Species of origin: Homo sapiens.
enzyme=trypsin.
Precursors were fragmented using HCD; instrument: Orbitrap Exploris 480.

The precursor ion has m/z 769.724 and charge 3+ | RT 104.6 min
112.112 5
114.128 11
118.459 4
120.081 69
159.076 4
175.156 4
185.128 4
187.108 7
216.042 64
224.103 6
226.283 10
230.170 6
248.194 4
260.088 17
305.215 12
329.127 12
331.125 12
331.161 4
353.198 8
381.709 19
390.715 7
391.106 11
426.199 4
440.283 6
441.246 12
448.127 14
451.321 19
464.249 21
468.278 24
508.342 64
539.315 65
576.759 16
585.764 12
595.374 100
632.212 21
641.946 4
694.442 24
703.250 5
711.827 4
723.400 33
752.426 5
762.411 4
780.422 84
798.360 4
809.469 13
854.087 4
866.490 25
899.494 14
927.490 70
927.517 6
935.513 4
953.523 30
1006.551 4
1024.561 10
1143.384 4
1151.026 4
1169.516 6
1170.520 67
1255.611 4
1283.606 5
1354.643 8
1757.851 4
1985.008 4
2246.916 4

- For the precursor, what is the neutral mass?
  Subtract 1.00728 from the m/z and multiply the result by 3: 2306.150 Da.

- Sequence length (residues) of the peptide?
  16 amino acid residues.

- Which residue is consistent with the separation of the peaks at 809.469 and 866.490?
  gap=57.021; residue=glycine (G); residue mass=57.021

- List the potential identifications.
  [TMTpro]-YAPSGFY[Phospho]IASGDVSGK[TMTpro]
Estimated confidence: 0.99

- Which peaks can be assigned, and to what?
  595.37 is y(3), 780.42 is b(5), 927.49 is b(6), 120.08 is F immonium, 1170.52 is b(7), 539.32 is b(2), 216.04 is Y(ph) immonium, 508.34 is y(2), 723.40 is b(4), 953.52 is y(7), 866.49 is y(6), 694.44 is y(4), 468.28 is b(1), 632.21 is int. PSGFY[Phospho], 451.32 is y(1), 260.09 is int. SGD, 899.49 is a(6), 448.13 is int. GFY[Phospho], 809.47 is y(5), 331.13 is int. ASGD, 305.22 is cleaved tag, 391.11 is int. FY[Phospho], 1024.56 is y(8), 1354.64 is b(9), 187.11 is int. VS, 440.28 is a(1), 1283.61 is b(8), 752.43 is a(5), 762.41 is b(5)-H2O, 935.51 is y(7)-H2O, 159.08 is int. AS, 1006.55 is y(8)-H2O, 1255.61 is a(8), 185.13 is int. IA